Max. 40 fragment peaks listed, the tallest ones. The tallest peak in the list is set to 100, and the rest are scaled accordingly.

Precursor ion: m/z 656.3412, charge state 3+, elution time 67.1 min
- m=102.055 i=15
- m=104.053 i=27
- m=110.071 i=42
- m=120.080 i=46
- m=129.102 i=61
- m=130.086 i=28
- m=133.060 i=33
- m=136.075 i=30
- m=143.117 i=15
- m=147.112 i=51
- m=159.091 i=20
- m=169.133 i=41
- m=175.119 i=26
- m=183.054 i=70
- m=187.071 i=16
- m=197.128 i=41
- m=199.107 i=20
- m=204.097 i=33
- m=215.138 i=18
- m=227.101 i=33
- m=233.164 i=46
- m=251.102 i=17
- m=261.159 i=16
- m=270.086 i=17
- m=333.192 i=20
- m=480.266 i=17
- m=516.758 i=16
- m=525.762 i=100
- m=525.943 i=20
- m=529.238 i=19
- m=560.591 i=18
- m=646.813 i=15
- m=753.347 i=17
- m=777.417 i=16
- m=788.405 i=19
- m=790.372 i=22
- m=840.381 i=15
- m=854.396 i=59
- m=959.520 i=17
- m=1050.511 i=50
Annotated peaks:
- y1 +K, 147.112
- y15^2, 788.405
- y15^3, 525.943
- b4, 529.238
- b15^2, 790.372
- y1-H2O, 129.102
- y1-NH3, 130.086
- a2, 251.102
- Imm-H, 110.071
- Imm-Y, 136.075
Potential peptides: {"DYIHVQDLATGHSAALQK": 0.60}
Neutral mass: 1966.002 Da

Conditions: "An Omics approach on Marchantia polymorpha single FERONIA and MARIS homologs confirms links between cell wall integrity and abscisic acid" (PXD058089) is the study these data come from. Species of origin: Marchantia polymorpha. Sample details: run type: fraction series; material: thallus with rhizoids; pooled conditions: Tak-1, Tak-2, Mpfer-1, Mpmri-1; extract: strong cation exchange fractionation; fraction: SCX fraction 8. Enzyme used for proteolysis: trypsin. Mass spectrometer: Q Exactive Plus. Fragmentation method: HCD.